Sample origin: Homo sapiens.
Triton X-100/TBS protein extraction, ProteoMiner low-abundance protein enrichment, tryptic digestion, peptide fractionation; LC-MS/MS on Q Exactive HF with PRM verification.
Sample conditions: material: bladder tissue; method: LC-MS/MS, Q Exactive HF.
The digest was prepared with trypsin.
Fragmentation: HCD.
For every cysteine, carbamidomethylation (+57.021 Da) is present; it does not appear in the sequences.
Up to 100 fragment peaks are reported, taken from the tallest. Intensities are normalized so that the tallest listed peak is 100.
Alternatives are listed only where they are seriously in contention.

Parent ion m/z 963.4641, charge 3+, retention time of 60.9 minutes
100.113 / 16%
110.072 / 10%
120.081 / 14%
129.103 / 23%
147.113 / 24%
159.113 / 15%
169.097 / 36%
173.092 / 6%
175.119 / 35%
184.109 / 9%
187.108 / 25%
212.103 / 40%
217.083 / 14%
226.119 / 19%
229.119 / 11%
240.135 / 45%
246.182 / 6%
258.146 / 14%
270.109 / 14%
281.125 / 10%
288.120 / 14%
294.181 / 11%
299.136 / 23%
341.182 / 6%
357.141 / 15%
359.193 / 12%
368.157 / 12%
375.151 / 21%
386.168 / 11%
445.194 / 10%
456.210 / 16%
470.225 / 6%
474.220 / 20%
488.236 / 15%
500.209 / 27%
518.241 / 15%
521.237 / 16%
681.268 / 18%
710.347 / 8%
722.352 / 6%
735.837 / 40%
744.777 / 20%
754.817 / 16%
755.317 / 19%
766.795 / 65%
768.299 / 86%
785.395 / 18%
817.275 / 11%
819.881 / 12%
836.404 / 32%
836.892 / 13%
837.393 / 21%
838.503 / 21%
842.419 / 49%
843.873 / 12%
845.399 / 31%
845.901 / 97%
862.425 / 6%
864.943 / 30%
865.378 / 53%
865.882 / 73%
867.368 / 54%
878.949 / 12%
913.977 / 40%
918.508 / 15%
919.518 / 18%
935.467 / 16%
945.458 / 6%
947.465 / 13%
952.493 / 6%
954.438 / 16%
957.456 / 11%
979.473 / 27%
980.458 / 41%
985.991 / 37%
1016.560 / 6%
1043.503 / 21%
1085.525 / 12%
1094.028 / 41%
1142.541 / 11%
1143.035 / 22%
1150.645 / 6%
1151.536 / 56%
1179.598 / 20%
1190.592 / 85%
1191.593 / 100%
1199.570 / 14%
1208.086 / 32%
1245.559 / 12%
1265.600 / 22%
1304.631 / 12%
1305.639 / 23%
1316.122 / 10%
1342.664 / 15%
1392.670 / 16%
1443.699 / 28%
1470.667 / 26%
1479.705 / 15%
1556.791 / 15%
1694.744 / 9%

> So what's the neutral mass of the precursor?
The m/z less the proton mass (1.00728), all multiplied by 3, is 2887.370 Da.

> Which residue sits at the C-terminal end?
K, lysine.

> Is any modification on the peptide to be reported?
No modification to report.

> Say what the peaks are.
147.113 y1 +K; 294.181 y2 +F; 785.395 y7; 842.419 y8 +G; 979.473 y9 +H; 1179.598 y11 +SL; 1342.664 y12 +Y; 1443.699 y13 +T; 722.352 y13^2; 1556.791 y14 +I; 935.467 y17^2 +NAQ; 985.991 y18^2 +T; 1043.503 y19^2 +D; 1094.028 y20^2 +T; 1151.536 y21^2 +D; 1208.086 y22^2 +L; 1265.600 y23^2 +D; 1316.122 y24^2 +T; 187.108 b2 +VS; 258.146 b3 +A; 359.193 b4 +T; 474.220 b5 +D; 129.103 y1-18; 1142.541 y21-18^2; 1143.035 y21-17^2; 1199.570 y22-17^2; 169.097 b2-18; 240.135 b3-18; 341.182 b4-18; 456.210 b5-18; 159.113 a2; 957.456 prec-18^3; 212.103 int GPG; 226.119 int PGA; 270.109 int ATD-18; 288.120 int ATD; 375.151 int SATD; 445.194 int TDLD; 110.072 imm H; 120.081 imm F

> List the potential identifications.
VSATDLDTDTNAQITYSLHGPGAHEFK, confident